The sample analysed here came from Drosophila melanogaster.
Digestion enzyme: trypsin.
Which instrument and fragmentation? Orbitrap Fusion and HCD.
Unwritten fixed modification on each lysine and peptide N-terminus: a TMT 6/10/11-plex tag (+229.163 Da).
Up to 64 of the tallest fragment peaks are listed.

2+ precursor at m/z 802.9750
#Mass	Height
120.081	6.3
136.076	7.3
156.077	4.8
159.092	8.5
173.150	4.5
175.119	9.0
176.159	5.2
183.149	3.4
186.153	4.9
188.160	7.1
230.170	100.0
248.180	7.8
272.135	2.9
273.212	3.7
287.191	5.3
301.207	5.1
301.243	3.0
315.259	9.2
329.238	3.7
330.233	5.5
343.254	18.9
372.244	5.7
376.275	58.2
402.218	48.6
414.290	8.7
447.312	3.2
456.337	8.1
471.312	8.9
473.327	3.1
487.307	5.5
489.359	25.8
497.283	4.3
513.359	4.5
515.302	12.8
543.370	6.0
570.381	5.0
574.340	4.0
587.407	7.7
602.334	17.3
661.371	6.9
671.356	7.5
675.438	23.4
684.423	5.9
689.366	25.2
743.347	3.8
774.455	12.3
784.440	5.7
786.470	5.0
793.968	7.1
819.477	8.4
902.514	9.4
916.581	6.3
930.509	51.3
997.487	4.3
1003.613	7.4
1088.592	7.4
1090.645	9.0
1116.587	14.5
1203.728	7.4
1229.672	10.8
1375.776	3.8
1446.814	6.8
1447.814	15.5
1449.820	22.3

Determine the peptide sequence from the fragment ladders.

With m/z 802.9750 and charge 2+, the precursor has a neutral mass of 1603.935 Da.

y ladder from the C-terminus, baseline water + proton = 19.018:
y1 376.275: +357.257 = K(+229.16)
y2 489.359: +113.084 = L/I
y3 675.438: +186.079 = W
y5 916.581: +241.143 = a gap that could be L/I + Q
y6 1003.613: +87.032 = S
y7 1090.645: +87.032 = S
y8 1203.728: +113.083 = L/I
Intact peptide (MH+) less the final y ion: 401.21 = a gap that could be D + G, after taking off the terminal +229.16

With a proton (1.007) as the starting point, the b ladder from the N-terminus reads:
b1 287.191: +286.184 = G with the terminal +229.16
b2 402.218: +115.027 = D
b3 515.302: +113.084 = L/I
b4 602.334: +87.032 = S
b5 689.366: +87.032 = S
b7 930.509: +241.143 = a gap that could be L/I + Q
b8 1116.587: +186.078 = W
b9 1229.672: +113.085 = L/I
Step from the final b ion to the whole peptide (MH+ - H2O): 357.26 = K(+229.16)

Putting the steps together: GDLSS<241.143>WLK. This is not a full sequence. L stands for leucine or isoleucine, which have the same mass.

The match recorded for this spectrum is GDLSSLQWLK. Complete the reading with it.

The gap of 241.143 is LQ, calculated 241.143.
The whole peptide comes to 1603.934 Da, against 1603.935 measured.

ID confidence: confident
Annotated peaks: {"159.09": "imm(W)", "230.17": "whole tag", "287.19": "b1", "376.28": "y1", "402.22": "b2", "487.31": "a3", "489.36": "y2", "515.30": "b3", "574.34": "a4", "602.33": "b4", "661.37": "a5", "671.36": "b5-H2O", "675.44": "y3", "689.37": "b5", "784.44": "b6-H2O", "786.47": "y4-NH3", "793.97": "p-H2O²⁺", "902.51": "a7", "916.58": "y5", "930.51": "b7", "1003.61": "y6", "1088.59": "a8", "1090.65": "y7", "1116.59": "b8", "1203.73": "y8", "1229.67": "b9"}